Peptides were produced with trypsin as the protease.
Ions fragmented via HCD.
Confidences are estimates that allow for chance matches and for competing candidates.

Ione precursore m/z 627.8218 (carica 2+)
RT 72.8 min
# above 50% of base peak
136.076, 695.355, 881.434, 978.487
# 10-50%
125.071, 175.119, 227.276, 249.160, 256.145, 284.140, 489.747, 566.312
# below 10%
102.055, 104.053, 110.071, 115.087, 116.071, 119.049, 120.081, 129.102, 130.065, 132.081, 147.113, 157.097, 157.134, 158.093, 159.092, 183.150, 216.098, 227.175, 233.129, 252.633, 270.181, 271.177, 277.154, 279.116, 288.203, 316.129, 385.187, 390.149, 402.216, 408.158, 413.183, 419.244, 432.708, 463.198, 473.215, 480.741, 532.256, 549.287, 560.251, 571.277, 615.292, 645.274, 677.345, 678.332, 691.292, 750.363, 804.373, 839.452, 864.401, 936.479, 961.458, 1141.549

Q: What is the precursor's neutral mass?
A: Neutral mass: 1253.629 Da; formula: (m/z − 1.00728) × 2.

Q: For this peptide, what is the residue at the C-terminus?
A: The residue is arginine (R).

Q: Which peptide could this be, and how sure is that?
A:
  LYPWEFMLR, probability 0.99

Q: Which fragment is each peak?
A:
978.487  y7
881.434  y6
695.355  y5
136.076  Y immonium
249.160  a2
489.747  y7²⁺
566.312  y4
256.145  int. PW-CO
284.140  int. PW
175.119  y1
413.183  int. PWE
159.092  W immonium
277.154  b2
560.251  int. PWEF
677.345  y5-H2O
419.244  y3
120.081  F immonium
961.458  y7-NH3
691.292  int. PWEFM
271.177  y2-NH3
288.203  y2
102.055  E immonium
432.708  y6-NH3²⁺
463.198  int. WEF
316.129  int. WE
864.401  y6-NH3
1141.549  y8
402.216  y3-NH3
480.741  y7-H2O²⁺
104.053  M immonium
408.158  int. EFM
158.093  y1-NH3
279.116  int. FM
678.332  y5-NH3
549.287  y4-NH3
390.149  int. EFM-H2O
571.277  y8²⁺
804.373  int. PWEFML

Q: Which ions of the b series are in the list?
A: b2.